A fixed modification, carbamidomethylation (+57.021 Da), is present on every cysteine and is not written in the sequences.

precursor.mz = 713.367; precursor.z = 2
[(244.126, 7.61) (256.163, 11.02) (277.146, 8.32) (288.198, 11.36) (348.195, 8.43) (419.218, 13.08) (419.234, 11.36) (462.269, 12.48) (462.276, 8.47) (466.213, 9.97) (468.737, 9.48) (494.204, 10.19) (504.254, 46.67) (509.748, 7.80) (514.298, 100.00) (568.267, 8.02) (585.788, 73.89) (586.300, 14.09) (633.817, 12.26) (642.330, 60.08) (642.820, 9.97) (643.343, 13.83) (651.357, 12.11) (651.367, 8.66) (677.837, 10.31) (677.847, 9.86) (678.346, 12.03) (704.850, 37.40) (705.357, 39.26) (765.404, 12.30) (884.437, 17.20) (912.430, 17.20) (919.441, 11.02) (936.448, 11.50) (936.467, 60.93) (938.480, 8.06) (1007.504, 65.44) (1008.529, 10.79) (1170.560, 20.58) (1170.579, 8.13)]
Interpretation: AALYAGNNHPEIR, 99%
Molecular formula: C62H96N20O19 | Explained intensity: 78% | Bonds covered: 9 of 12 | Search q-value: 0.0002 | Protein's organism: Candidatus Lokiarchaeum | Observed mass: 1424.719 Da
Fragment annotation:
256.163	b3
288.198	y2
348.195	int(ALY)
419.234	b4
468.737	y8 2+
504.254	y9 2+
514.298	y4
585.788	y10 2+
633.817	y11-NH3 2+
642.330	y11 2+
651.357	y5
677.847	y12 2+
678.346	y12 2+ isotope
704.850	parent-NH3 2+
705.357	parent-NH3 2+ isotope
765.404	y6
884.437	a9
912.430	b9
919.441	y8-NH3
936.467	y8
1007.504	y9
1170.560	y10

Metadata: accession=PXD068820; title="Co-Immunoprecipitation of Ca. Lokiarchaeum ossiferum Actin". The sample originates from Candidatus Lokiarchaeum ossiferum. Recorded for this sample: material: formaldehyde-crosslinked cell lysate; treatment: IgG beads (control); extract: immunoprecipitation, on-bead digest. enzyme=trypsin. Instrument used: timsTOF HT.